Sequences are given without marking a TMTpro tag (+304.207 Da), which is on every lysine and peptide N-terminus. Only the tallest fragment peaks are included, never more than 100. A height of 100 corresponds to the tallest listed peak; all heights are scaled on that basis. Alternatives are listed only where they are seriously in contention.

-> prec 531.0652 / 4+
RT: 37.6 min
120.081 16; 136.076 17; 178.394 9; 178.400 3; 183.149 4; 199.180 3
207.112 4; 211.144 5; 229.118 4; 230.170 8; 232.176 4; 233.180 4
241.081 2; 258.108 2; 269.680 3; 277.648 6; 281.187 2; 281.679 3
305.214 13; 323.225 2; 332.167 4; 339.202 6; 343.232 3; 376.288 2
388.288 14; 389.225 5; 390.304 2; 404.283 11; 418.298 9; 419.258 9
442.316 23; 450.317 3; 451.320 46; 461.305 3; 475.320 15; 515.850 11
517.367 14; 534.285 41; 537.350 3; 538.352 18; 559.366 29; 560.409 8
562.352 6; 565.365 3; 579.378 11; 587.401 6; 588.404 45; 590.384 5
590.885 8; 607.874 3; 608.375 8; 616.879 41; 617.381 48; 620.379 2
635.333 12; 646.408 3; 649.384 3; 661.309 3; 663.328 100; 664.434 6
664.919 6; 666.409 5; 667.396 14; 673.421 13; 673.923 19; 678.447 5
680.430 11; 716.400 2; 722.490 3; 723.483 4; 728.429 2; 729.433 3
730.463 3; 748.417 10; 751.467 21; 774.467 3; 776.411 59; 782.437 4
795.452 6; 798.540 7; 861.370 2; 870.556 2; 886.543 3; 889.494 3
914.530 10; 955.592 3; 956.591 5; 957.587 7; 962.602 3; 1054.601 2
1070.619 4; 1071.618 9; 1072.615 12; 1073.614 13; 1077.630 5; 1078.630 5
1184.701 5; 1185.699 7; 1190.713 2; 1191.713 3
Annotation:
imm(F)	120.081
int. LD	229.118
intact tag	305.214
b1+	419.258
y2++	442.316
y1+	451.320
y3++	515.850
b2+	534.285
y4++	559.366
y5-H2O++	607.874
y5++	616.879
y5++ M+1	617.381
a3+	635.333
b3+	663.328
y6++	673.421
y6++ M+1	673.923
a4+	748.417
b4+	776.411
int. DSFK	782.437
b5+	889.494
Peptide matches:
* NDELLDSFKK: confident
Theoretical neutral mass: 2120.2299 Da | Precursor error: +0.8 ppm | Explained intensity: 50% | Bonds covered: 9 of 9 | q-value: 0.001 | Protein match: Monothiol glutaredoxin-7 (GRX7, P38068) | Taxon: Saccharomyces cerevisiae | Order taken from the database: none

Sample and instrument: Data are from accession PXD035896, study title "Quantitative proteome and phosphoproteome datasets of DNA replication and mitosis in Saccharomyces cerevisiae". Material from Saccharomyces cerevisiae was analysed. Cells harvested by centrifugation, rinsed with 20% TCA, digested, TMT-labelled and multiplexed; proteome and phosphopeptide-enriched fractions analysed on Orbitrap Fusion Lumos and Orbitrap Eclipse. Sample details: strain: W303; material: cells; genotype: wild type; medium: YEPD (yeast extract, peptone, glucose); method: TMT isobaric labelling. The sample was digested using trypsin. Fragmentation type: HCD.